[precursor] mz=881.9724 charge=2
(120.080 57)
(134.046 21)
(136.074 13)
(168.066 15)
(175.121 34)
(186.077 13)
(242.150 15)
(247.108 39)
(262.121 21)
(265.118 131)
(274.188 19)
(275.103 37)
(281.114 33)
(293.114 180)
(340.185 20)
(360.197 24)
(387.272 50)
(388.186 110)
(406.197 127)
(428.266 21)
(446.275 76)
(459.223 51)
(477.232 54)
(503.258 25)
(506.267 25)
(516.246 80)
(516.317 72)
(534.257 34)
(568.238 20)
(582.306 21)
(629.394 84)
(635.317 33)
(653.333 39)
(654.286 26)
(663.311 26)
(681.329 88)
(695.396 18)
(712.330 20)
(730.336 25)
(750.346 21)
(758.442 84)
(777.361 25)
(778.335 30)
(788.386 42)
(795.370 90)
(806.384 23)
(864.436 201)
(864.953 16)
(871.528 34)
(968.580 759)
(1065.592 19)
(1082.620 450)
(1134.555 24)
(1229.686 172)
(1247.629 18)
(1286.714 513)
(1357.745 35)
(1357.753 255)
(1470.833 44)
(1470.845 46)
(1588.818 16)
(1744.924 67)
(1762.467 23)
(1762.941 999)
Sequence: EYLAGFNPIEIELVR
ID confidence: very high
Precursor mass error: +0.1 ppm | Matched intensity: 81% | Order taken from the database: E1-Y2
Interpreted peaks: y1 175.121, y2 274.188, y3 387.272, y4 516.317, y5 629.394, y6 758.442, y7 871.528, y8 968.580, y9 1082.620, y10 1229.686, y11 1286.714, y12 1357.745, y13 1470.833, b2 293.114, b3 406.197, b4 477.232, b5 534.257, b6 681.329, b7 795.370, b10 1134.555, b11 1247.629, b14 1588.818, y9-NH3 1065.592, b2-H2O 275.103, b3-H2O 388.186, b4-H2O 459.223, b5-H2O 516.246, b6-H2O 663.311, b7-H2O 777.361, b7-NH3 778.335, a2 265.118, a6 653.333, p 1762.941, int. LAG 242.150, int. FN 262.121, int. PIE 340.185, int. PIEIEL 695.396, imm. F 120.080, imm. Y 136.074

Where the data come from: Recorded for this sample: organism: Physcomitrella patens. Protease for the digest: trypsin. Instrument: TripleTOF 5600.